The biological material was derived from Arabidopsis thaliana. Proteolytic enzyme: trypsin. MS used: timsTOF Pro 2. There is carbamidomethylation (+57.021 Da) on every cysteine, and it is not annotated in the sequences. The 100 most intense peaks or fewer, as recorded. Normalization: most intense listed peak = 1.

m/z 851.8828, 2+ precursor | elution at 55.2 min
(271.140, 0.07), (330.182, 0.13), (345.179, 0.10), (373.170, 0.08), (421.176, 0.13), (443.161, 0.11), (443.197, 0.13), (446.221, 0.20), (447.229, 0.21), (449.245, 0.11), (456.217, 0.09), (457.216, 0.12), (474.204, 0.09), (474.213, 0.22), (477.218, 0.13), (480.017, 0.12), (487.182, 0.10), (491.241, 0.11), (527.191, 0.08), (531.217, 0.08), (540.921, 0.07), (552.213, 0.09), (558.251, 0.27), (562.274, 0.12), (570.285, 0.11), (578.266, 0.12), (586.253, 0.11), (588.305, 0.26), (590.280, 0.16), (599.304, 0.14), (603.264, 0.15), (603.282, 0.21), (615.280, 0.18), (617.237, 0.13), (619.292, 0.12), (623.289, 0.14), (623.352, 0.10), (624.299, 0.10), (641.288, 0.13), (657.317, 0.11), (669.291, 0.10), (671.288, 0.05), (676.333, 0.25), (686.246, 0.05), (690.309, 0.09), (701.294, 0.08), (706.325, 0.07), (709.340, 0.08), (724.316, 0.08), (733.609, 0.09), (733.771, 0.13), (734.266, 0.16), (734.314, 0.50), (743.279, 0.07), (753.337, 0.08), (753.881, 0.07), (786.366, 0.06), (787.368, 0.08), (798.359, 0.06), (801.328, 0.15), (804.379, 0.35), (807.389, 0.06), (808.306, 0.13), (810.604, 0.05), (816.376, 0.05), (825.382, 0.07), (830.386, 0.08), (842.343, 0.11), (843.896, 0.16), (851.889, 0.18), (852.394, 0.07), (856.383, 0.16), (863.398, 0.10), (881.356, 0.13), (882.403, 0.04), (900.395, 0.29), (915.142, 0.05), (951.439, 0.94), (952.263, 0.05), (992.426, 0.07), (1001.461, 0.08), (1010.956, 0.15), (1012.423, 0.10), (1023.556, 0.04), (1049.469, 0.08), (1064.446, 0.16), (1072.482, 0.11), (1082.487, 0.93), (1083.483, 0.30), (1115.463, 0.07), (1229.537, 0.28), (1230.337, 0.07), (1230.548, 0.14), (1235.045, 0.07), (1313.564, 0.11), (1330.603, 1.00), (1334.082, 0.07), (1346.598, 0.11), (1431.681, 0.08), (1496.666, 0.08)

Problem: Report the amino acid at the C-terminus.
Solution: Lysine, K.

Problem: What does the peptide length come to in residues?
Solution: Residues: 15.

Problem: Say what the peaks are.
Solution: 491.24 -> y(4), 588.31 -> y(5), 804.38 -> y(7), 951.44 -> y(8), 1082.49 -> y(9), 1229.54 -> y(10), 615.28 -> y(10)^2+, 1330.60 -> y(11), 373.17 -> b(4), 474.21 -> b(5), 1115.46 -> b(10), 1313.56 -> b(12), 570.29 -> y(5)-18, 657.32 -> y(6)-18, 786.37 -> y(7)-18, 706.33 -> y(12)-18^2+, 456.22 -> b(5)-18, 603.28 -> b(6)-18, 734.31 -> b(7)-18, 446.22 -> a(5), 1083.48 -> y(9) isotope, 1230.55 -> y(10) isotope

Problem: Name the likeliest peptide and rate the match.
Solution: GDTVTFMFESPTQDK
Assignment confidence: 99%

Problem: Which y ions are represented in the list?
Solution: y4, y5, y7, y8, y9, y10 and y11.

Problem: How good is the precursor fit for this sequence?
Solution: Against the calculated m/z of 851.8851, the error is -2.7 ppm.